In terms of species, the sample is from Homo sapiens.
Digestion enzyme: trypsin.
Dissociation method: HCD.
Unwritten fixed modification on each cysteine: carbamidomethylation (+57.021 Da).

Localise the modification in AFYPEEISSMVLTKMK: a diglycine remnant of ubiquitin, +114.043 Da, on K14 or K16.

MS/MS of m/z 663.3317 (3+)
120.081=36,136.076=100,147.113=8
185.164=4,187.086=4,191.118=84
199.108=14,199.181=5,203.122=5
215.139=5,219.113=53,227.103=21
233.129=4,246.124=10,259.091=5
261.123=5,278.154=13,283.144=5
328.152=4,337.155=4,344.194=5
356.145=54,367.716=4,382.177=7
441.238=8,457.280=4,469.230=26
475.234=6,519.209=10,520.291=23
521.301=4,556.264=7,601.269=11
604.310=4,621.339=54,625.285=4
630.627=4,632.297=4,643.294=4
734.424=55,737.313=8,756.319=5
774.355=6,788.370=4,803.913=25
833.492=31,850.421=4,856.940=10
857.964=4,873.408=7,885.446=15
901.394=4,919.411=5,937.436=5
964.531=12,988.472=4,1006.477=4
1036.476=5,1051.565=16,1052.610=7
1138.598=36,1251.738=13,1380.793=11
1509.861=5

The modification lies on K14, hence AFYPEEISSMVLTK(gg)MK. Supporting ion data: y1 at 147.113 and y2 at 278.154. Fit: K14, not K16.

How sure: 99%
Explained peaks: F immonium (120.08), Y immonium (136.08), y1 (147.11), a2 (191.12), int(PE-CO) (199.11), int(LT) (215.14), b2 (219.11), int(PE) (227.10), int(YP-CO) (233.13), int(EE) (259.09), int(YP) (261.12), y2 (278.15), int(TK(gg)) (344.19), int(PEE) (356.15), y5^2+ (367.72), b3 (382.18), int(LTK(gg)) (457.28), int(PEEI) (469.23), int(TK(gg)M) (475.23), int(YPEE) (519.21), y3 (520.29), y3 M+1 (521.30), int(PEEIS) (556.26), y4-NH3 (604.31), y4 (621.34), int(PEEISS) (643.29), y5 (734.42), b6 (737.31), y13^2+ (803.91), y6 (833.49), y14^2+ (885.45), b8 (937.44), y7 (964.53), y8 (1051.57), y9 (1138.60)